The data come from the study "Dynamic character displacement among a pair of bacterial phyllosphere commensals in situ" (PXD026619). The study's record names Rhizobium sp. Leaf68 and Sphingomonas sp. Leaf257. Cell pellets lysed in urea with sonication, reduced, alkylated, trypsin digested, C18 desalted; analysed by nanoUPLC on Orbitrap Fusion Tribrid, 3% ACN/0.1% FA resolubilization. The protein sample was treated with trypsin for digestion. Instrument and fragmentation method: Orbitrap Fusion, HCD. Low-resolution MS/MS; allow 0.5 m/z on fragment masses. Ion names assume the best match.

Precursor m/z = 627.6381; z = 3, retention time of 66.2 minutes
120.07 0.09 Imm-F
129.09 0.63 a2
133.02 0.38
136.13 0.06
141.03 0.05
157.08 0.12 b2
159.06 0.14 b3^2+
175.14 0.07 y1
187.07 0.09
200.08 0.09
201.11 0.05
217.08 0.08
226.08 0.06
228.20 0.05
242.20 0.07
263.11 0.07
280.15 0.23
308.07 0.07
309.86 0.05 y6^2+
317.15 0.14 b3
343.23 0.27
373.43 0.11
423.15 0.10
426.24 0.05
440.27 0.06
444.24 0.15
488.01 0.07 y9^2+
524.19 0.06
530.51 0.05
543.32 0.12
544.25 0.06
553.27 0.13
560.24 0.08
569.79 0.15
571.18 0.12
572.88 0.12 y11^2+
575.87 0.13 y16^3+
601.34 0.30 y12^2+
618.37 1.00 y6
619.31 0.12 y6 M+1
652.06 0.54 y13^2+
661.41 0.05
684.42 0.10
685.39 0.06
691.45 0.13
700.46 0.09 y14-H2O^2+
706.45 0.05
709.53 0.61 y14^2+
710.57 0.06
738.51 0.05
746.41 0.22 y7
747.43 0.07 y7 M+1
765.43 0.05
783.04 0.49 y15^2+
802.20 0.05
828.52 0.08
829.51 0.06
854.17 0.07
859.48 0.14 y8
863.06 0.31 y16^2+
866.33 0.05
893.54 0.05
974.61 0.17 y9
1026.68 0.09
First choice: GVC(cam)FDTGGLDIKPSAGMR
Confidence: 0.99
Also possible: none close
Mods: carbamidomethylation on C3; Molecular formula: C79H129N23O26S2; Theoretical neutral mass: 1879.8921 Da; Mass error: +0.2 ppm; Intensity explained: 59%; Precursor neutral mass: 1879.892 Da; Residues whose order the peaks leave open: G1-V2, G8-L9, P13-M17